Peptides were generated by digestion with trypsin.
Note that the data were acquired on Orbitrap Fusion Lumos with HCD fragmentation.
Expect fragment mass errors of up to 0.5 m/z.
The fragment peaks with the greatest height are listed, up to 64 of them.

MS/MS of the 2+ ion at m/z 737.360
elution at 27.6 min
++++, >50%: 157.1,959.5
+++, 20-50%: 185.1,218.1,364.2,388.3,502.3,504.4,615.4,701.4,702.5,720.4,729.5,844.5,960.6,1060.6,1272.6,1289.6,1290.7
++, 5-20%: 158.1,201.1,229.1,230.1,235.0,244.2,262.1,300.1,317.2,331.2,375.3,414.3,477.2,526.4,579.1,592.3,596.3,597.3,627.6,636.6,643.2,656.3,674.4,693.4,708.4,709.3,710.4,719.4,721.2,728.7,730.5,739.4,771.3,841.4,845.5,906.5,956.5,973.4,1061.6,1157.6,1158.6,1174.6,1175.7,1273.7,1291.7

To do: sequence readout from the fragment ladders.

For the precursor at m/z 737.360 in charge state 2+, the neutral mass is 1472.705 Da.

y fragments, read from the C-terminus, starting with one water and one proton (19.018):
y2 218.1: +199.1 = a gap that could be A + K/Q
y3 317.2: +99.1 = V
y4 388.3: +71.1 = A
y5 502.3: +114.0 = N
y6 615.4: +113.1 = L/I
y7 729.5: +114.1 = N
y8 844.5: +115.0 = D
y9 959.5: +115.0 = D
y10 1060.6: +101.1 = T
y11 1174.6: +114.0 = N
y12 1289.6: +115.0 = D
Last y ion to MH+: 184.1 = a gap that could be A + L/I, or P + S

b ions in order from the N-terminus, measured from a proton (1.007):
b2 185.1: +184.1 = a gap that could be A + L/I, or P + S
b3 300.1: +115.0 = D
b4 414.3: +114.2 = N
b 1157.6: +743.3 = a gap of unknown composition
Gap between the last b ion and the whole peptide (MH+, less water): 298.1 = a gap of unknown composition

These steps get as far as <gap 184.1>DNTDDNLNAV<gap 199.1>, leaving the gaps open. L stands for leucine or isoleucine, which have the same mass.

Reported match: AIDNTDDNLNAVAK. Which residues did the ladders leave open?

184.1: AI, 184.121 by calculation
199.1: AK, 199.132 by calculation
Total: 1472.711 Da calculated, 1472.705 Da from the precursor.

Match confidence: 99%
Peaks accounted for:
mz,ion
218.1,y2
317.2,y3
388.3,y4
502.3,y5
615.4,y6
729.5,y7
844.5,y8
959.5,y9
1060.6,y10
1174.6,y11
1289.6,y12
185.1,b2
300.1,b3
414.3,b4
1157.6,b11
201.1,y2-NH3
1272.6,y12-NH3
841.4,b8-H2O
157.1,a2
728.7,prec-H2O^2
730.5,y7 iso1
845.5,y8 iso1
960.6,y9 iso1
1061.6,y10 iso1
1158.6,b11 iso1
1175.7,y11 iso1
1273.7,y12-NH3 iso1
1290.7,y12 iso1